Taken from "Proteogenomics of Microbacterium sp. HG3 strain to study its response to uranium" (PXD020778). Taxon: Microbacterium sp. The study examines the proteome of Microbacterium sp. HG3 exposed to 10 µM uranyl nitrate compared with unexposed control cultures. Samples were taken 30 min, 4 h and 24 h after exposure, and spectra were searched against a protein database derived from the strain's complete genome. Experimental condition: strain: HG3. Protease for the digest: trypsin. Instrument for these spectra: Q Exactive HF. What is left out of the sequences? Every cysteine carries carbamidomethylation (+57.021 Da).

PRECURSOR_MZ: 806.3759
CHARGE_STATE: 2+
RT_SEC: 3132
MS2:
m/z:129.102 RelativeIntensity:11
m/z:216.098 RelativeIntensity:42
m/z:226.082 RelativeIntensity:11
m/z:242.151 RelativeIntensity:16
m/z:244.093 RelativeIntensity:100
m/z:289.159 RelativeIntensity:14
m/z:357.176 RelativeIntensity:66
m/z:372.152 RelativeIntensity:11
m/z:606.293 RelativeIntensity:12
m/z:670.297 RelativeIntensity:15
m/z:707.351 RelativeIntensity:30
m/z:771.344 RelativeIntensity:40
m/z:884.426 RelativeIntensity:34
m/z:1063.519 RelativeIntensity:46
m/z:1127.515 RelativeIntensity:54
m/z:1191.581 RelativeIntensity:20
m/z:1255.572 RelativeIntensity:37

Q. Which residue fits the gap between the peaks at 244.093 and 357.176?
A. The step is 113.083; leucine or isoleucine (L/I) has residue mass 113.084 and matches it.

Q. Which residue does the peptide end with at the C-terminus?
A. Arginine [R].

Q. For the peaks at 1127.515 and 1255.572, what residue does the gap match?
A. Delta = 128.057; match: glutamine (Q) (residue mass 128.059).

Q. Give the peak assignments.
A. {"244.093": "b2", "357.176": "b3", "1127.515": "y10", "1063.519": "y10-CH4SO", "216.098": "a2", "771.344": "y7", "1255.572": "y11", "884.426": "y8", "707.351": "y7-CH4SO", "1191.581": "y11-CH4SO", "242.151": "int. LQ", "670.297": "y6", "289.159": "y3", "226.082": "b2-H2O", "372.152": "int. QDQ"}

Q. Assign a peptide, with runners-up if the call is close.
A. NELQDQLTYAM(ox)GGR
Posterior probability: 0.99